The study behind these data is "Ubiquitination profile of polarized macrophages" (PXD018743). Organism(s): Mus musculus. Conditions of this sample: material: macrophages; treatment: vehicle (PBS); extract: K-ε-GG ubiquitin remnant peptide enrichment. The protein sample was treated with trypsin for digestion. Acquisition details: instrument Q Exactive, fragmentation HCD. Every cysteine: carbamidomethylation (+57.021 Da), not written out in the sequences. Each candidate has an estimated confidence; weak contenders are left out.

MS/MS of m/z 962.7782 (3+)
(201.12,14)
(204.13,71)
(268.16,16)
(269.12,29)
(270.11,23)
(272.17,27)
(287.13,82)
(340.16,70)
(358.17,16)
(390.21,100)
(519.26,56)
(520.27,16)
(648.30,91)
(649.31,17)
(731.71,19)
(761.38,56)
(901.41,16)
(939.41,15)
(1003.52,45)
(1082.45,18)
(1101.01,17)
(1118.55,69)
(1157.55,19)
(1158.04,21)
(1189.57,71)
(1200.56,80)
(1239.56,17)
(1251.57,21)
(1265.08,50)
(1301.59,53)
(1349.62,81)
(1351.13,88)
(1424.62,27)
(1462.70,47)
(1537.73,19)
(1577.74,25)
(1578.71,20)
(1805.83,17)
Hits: {"GQTAESLEEHNLDICADK(gg)IEEWGK": 0.99}
Formula: C121H188N34O46S; Monoisotopic mass: 2885.3138 Da; Share of listed intensity explained: 79%; Cleavages seen: 15 of 23; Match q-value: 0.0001; Order not shown by the fragments: G1-Q2, S6-L12, G23-K24
Marked peaks: y2 at 204.13, y3 at 390.21, y4 at 519.26, y5 at 648.30, y6 at 761.38, y7 at 1003.52, y8 at 1118.55, y9 at 1189.57, y10 at 1349.62, y11 at 1462.70, y12 at 1577.74, y19++ at 1200.56, y20++ at 1265.08, y22++ at 1351.13, b3 at 287.13, b4 at 358.17, b13 at 1424.62, b14 at 1537.73, b3-H2O at 269.12, b3-NH3 at 270.11, b4-H2O at 340.16, internal SL at 201.12